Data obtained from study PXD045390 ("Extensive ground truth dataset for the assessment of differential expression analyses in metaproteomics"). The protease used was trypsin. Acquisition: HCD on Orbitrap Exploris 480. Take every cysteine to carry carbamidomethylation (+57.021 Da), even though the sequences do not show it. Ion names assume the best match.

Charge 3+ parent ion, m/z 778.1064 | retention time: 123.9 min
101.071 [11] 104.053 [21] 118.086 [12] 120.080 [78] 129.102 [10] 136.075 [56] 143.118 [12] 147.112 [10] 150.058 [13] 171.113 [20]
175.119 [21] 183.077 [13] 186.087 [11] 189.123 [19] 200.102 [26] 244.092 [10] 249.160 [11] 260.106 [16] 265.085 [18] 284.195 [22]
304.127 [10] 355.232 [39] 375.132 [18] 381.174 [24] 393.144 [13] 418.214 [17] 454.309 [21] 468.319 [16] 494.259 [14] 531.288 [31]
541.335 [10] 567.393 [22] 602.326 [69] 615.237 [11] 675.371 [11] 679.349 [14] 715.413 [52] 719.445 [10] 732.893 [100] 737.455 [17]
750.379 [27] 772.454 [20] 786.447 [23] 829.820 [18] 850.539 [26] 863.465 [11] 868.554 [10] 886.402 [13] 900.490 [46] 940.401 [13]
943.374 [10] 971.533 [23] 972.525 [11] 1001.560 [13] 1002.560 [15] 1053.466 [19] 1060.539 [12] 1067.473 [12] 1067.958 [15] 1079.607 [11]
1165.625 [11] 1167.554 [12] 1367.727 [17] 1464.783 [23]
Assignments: [(732.893, "y14 2+"), (602.326, "y5"), (715.413, "y6"), (900.490, "y8"), (355.232, "b4"), (531.288, "y4"), (850.539, "b9-H2O"), (381.174, "int PPGE"), (1464.783, "y14"), (971.533, "y9"), (786.447, "y7"), (567.393, "b6"), (284.195, "b3"), (175.119, "y1"), (171.113, "b2"), (1367.727, "y13"), (737.455, "b8-H2O"), (494.259, "int PPGEL"), (143.118, "a2"), (101.071, "immonium Q"), (186.087, "int AN"), (868.554, "b9"), (244.092, "int QD")]
Shortlist:
* VALAVLSTLPPGELANAIALQDR	fairly high, 90%
Chemical formula: C104H178N28O32; Calculated monoisotopic mass: 2331.3162 Da; Mass error: -8.1 ppm; Explained intensity: 48%; Bond coverage: 13 of 22; Protein match: Holliday junction branch migration complex subunit RuvA (ruvA, Q1MC53); Species: Rhizobium johnstonii; Neutral mass: 2331.297 Da